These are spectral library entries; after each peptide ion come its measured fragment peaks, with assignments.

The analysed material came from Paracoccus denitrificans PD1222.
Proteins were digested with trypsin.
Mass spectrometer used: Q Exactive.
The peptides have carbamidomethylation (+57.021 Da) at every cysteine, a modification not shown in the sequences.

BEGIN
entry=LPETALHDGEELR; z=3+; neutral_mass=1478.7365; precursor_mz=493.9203
|mass|Abund %|annotation|
|-----|-----|-----|
|110.072|95|H immonium|
|120.081|15||
|129.103|18||
|136.076|18||
|145.097|37|internal TA-CO|
|158.093|12|y1-NH3|
|173.092|19|internal TA|
|175.119|52|y1|
|183.150|20|a2|
|199.108|52|internal PE-CO|
|199.180|26||
|211.144|12|b2|
|227.103|46|internal PE|
|284.124|16||
|288.203|55|y2|
|325.170|14||
|328.150|16|internal PET|
|399.188|23|internal PETA|
|403.231|16||
|417.197|13||
|428.202|58|y7^2|
|450.221|18||
|456.226|100|y12^3|
|484.277|14|a5|
|484.743|18|y8^2|
|512.273|13|b5|
|516.318|15||
|520.264|16|y9^2|
|570.787|58|y10^2|
|600.668|39||
|603.311|58|y5|
|624.348|27||
|626.302|27|y11-H2O^2|
|635.308|43|y11^2|
|683.834|36|y12^2|
|718.337|81|y6|
|759.470|13||
|771.922|15||
|855.397|55|y7|
|968.482|17|y8|
END
P(correct): 0.99